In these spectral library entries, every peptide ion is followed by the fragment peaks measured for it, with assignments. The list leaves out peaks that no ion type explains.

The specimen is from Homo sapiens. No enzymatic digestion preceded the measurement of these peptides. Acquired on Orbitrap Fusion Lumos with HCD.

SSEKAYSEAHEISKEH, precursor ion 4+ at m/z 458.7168
136.076   71% imm. Y, 147.076   54% a2+, 156.077   83% y1+, 175.071   34% b2+, 440.219   44% y7++, 475.738   46% y8++, 582.274   55% y15+++, 582.610   71% y15+++ isotope, 583.775   100% y10++, 613.328   40% y5+
665.306   55% y11++, 700.823   69% y12++, 742.376   30% y6+
Confidence: 99%

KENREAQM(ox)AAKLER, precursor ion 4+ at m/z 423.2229
175.119   23% y1+, 273.173   10% y4++, 304.161   27% y2+, 308.692   13% y5++, 407.223   18% precursor-CH4SO++++, 407.472   18% precursor-CH4SO++++ isotope, 417.245   90% y3+, 418.966   100% precursor-NH3++++, 419.215   82% precursor-NH3++++ isotope, 420.203   42% b7-NH3++
428.717   20% b7++, 478.248   20% y12+++, 493.721   23% b8-NH3++, 521.262   70% y13+++, 545.340   58% y4+, 616.377   31% y5+, 687.412   16% y6+, 770.451   10% y7-CH4SO+
Confidence: 99%

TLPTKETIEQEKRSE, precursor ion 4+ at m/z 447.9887
171.113   11% int PT-CO, 187.144   100% a2+, 199.108   7% int PT, 215.139   14% b2+, 394.456   6% y13++++, 493.253   7% y12+++, 525.605   58% y13+++, 560.286   9% y9++, 624.805   15% y10++, 630.326   6% y5-H2O+
648.329   8% y5+, 688.855   31% y11++, 739.377   32% y12++, 776.387   11% y6+, 905.432   12% y7+, 1248.603   6% y10+
Confidence: 99%